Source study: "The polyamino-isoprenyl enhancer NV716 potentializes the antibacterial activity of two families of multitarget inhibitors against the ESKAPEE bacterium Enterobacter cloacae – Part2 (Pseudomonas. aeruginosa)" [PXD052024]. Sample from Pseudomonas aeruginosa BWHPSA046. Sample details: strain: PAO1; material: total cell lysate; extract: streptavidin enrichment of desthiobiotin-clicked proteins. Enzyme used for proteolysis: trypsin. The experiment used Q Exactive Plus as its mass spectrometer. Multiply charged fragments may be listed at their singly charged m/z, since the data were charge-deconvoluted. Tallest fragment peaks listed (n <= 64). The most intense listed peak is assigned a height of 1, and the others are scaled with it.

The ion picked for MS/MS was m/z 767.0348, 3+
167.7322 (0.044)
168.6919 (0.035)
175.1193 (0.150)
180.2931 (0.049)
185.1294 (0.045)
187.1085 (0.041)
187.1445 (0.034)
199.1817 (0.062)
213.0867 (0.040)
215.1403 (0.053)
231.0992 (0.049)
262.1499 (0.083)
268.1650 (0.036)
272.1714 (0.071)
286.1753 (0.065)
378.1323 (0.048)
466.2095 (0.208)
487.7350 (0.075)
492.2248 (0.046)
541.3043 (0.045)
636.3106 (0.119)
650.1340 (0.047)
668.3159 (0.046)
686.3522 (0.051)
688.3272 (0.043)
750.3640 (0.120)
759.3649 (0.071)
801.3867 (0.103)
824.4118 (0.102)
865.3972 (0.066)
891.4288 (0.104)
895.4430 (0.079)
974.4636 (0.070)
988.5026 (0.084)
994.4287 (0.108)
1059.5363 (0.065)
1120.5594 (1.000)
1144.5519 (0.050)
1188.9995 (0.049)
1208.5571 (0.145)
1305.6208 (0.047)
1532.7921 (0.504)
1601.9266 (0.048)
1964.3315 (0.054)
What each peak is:
ion	m/z
y1	175.1193
y2	262.1499
y4	466.2095
y6	636.3106
y7	750.3640
y8	865.3972
y9	994.4287
y11	1208.5571
b2	187.1085
b8	891.4288
y8-CH4SO	801.3867
b6-H2O	688.3272
b7-H2O	759.3649
b9-H2O	974.4636
b9-H2O++	487.7350
Ranked matches: {"VSFDKEANTVTLEDNGIGM[Oxidation]SR": "99%"}
Elemental formula: C95H155N27O37S; Theoretical neutral mass: 2298.0798 Da; Error: +1.2 ppm; Bonds covered: 10 of 20; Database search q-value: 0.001; Protein: Chaperone protein HtpG (htpG, Q9I3C5); Location: 70-90; Order not shown by the fragments: V1-S2, F3-N8, T9-V10, T11-L12, G16-I17, G18-M19